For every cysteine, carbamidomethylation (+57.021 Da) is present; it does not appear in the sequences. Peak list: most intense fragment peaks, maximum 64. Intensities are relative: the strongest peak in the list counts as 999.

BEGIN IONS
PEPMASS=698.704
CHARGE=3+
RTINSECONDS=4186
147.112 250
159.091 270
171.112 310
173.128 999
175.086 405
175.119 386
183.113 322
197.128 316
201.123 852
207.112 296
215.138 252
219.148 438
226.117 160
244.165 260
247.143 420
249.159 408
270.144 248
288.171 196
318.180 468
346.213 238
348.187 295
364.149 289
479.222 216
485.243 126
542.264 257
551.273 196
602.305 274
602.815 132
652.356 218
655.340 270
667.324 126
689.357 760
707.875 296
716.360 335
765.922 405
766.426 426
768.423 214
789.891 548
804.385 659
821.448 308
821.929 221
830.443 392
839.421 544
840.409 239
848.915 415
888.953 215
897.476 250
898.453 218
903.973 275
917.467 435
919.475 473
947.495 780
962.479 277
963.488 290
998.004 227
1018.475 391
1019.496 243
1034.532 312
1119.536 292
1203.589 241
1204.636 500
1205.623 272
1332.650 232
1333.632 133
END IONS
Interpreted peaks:
m/z 147.11: y1 +K
m/z 348.19: y4 +GSG
m/z 485.24: y5 +H
m/z 542.26: y6 +G
m/z 655.34: y7 +L
m/z 768.42: y8 +L
m/z 897.48: y9 +E
m/z 1034.53: y10 +H
m/z 1204.64: y12 +GL
m/z 602.82: y12^2+
m/z 652.36: y13^2+ +V
m/z 765.92: y15^2+ +VQ
m/z 830.44: y16^2+ +E
m/z 903.97: y17^2+ +F
m/z 998.00: y19^2+ +TS
m/z 201.12: b2 +VT
m/z 947.50: b9
m/z 707.88: y14-17^2+
m/z 821.45: y16-18^2+
m/z 821.93: y16-17^2+
m/z 183.11: b2-18
m/z 270.14: b3-18
m/z 173.13: a2
m/z 364.15: int SFE
m/z 766.43: y15^2+ M+1
What it could be:
  VTSFEVQVGLHELLGHGSGK (very high)
Molecular formula: C93H148N26O29
Theoretical neutral mass: 2093.0906 Da
Explained intensity: 41%
Precursor neutral mass: 2093.090 Da
Residues whose order the peaks leave open: V6-Q7, G17-G19

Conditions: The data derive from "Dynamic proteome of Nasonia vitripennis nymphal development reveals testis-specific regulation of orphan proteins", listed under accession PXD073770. The sample analysed here came from Nasonia vitripennis. Protein cleavage by trypsin. Instrument for these spectra: Q Exactive HF.